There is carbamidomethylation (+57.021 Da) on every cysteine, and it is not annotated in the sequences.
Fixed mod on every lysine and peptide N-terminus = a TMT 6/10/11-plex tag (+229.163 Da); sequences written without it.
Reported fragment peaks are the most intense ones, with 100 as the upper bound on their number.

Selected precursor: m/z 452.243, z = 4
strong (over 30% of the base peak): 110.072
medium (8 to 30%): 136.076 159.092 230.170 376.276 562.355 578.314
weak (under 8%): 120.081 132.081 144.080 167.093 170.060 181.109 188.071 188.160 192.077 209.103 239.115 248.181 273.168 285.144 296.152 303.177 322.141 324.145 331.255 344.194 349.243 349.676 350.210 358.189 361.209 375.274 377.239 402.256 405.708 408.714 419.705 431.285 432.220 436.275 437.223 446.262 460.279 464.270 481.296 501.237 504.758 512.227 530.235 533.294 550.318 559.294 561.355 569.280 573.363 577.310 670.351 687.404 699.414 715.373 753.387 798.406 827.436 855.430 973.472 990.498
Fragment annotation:
| m/z | ion |
|---|---|
| 376.276 | y1 +K |
| 562.355 | y2 +W |
| 699.414 | y3 +H |
| 350.210 | y3++ |
| 377.239 | b1 +F |
| 464.270 | b2 +S |
| 578.314 | b3 +N |
| 715.373 | b4 +H |
| 358.189 | b4++ |
| 408.714 | b5++ +T |
| 437.223 | b6++ +G |
| 273.168 | y2-NH3++ |
| 446.262 | b2-H2O |
| 349.676 | b4-NH3++ |
| 798.406 | b5-H2O |
| 855.430 | b6-H2O |
| 349.243 | a1 |
| 436.275 | a2 |
| 550.318 | a3 |
| 181.109 | internal-AH-CO |
| 209.103 | internal-AH |
| 239.115 | internal-HT |
| 296.152 | internal-HW-CO |
| 322.141 | internal-TGY |
| 324.145 | internal-HW |
| 110.072 | imm H |
| 120.081 | imm F |
| 136.076 | imm Y |
| 159.092 | imm W |
| 230.170 | tag ion |
Best hit: FSNHTGYAHWK - very strong, 99%
Modifications: only the fixed ones
Monoisotopic mass: 1804.9415 Da
Share of listed intensity explained: 79%
Species: Homo sapiens
Measured neutral mass: 1804.943 Da
Peptide ends: one end was not made by the enzyme

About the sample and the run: Source species: Homo sapiens. Sample conditions: material: lysate mix of HEK293, K-562, HepG2 cells and placenta; method: kinobeads pull-down, TMT labelled. Proteolysis: trypsin.